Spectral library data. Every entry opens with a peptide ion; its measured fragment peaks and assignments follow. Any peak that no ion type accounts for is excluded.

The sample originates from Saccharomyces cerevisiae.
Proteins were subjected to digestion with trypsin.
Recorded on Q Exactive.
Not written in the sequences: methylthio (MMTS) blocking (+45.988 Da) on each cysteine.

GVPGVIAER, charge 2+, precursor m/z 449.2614
70.065	646	immonium P
72.081	266	immonium V
84.045	56	immonium E-H2O
86.097	999	immonium L/I
102.055	45	immonium E
127.086	50	int(PG-CO)
129.102	545	a2
155.081	230	int(PG)
157.096	61	b2
169.133	34	int(VP-CO)
175.118	136	y1
197.127	38	int(VP)
226.154	41	a3
254.149	129	b3
304.160	29	y2
371.214	342	y7 2+
375.198	106	y3
488.279	209	y4
587.348	126	y5
644.369	322	y6
741.421	143	y7
Est. probability: 99%

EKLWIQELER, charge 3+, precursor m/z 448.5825
101.071	741	immonium Q
102.055	344	a1
159.091	334	immonium W
175.119	858	y1
240.133	352	b2-H2O
304.161	281	y2
328.670	120	y5-H2O 2+
353.217	397	b3-H2O
371.228	115	b3
417.246	664	y3
528.278	107	y4-H2O
539.295	515	b4-H2O
546.285	999	y4
557.307	259	b4
656.332	119	y5-H2O
657.318	952	y5-NH3
674.345	733	y5
Est. probability: 99%